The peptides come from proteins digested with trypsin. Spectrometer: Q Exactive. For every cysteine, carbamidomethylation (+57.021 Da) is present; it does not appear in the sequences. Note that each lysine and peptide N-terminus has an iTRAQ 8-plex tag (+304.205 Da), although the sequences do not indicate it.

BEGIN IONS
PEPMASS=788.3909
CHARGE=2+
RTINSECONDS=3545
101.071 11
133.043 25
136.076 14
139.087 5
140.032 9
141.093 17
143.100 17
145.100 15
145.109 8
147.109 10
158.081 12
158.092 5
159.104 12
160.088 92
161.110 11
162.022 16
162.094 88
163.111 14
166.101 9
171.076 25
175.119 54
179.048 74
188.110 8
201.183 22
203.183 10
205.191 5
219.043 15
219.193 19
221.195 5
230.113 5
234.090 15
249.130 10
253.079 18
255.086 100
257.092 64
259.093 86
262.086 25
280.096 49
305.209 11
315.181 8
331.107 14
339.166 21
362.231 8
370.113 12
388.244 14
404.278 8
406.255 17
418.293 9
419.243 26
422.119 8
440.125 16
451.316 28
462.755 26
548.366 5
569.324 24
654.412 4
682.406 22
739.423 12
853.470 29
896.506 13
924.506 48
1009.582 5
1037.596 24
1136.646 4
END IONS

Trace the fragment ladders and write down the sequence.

Precursor record: m/z 788.3909 | charge 2+ | neutral mass 1574.767 Da.

y-ion ladder, read starting at the C-terminus, from H2O plus a proton (19.018):
y1 179.048: +160.030 = C(+57.02)
y2 280.096: +101.048 = T
y3 440.125: +160.029 = C(+57.02)
MH+ - last y ion: 1135.65 = an unread stretch

b series | from N-terminus | start H+ (1.007):
b1 406.255: +405.248 = T with the terminal +304.21
b2 569.324: +163.069 = Y
b3 682.406: +113.082 = L/I
b4 739.423: +57.017 = G
b5 853.470: +114.047 = N
b6 924.506: +71.036 = A
b7 1037.596: +113.090 = L/I
b8 1136.646: +99.050 = V
Step from the final b ion to the whole peptide (MH+ - H2O): 421.12 = an unread stretch

Matched peptide: TYLGNALVCTC. Calculated mass: 1574.774 Da. The ladders do not distinguish L from I.

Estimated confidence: 0.99
Peak identities: 133.043: imm(C(cam)) | 136.076: imm(Y) | 179.048: y1 | 262.086: y2-H2O | 280.096: y2 | 305.209: intact tag | 406.255: b1 | 422.119: y3-H2O | 440.125: y3 | 569.324: b2 | 654.412: a3 | 682.406: b3 | 739.423: b4 | 853.470: b5 | 896.506: a6 | 924.506: b6 | 1037.596: b7 | 1136.646: b8